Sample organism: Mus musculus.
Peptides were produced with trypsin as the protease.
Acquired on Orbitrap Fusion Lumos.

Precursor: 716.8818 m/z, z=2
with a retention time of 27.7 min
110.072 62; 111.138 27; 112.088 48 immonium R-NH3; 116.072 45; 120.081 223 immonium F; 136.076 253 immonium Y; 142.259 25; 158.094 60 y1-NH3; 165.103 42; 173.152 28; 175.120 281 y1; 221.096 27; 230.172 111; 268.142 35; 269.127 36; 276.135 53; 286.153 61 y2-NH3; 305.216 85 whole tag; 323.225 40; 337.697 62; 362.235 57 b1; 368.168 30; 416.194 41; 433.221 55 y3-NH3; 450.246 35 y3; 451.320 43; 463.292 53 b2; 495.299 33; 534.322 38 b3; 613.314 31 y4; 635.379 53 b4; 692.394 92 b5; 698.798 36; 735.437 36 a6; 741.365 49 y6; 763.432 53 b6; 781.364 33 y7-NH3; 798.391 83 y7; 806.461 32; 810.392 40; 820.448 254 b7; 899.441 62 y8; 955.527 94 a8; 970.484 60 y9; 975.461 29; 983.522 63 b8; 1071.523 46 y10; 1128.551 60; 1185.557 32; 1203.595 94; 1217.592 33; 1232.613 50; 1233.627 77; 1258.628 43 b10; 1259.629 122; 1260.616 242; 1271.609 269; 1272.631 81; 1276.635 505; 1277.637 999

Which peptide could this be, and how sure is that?
(+304.21)-GTATGAGYFQR
P(correct): 99%
Also possible: n/a

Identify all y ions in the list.
y1, y3, y4, y6, y7, y8, y9 and y10.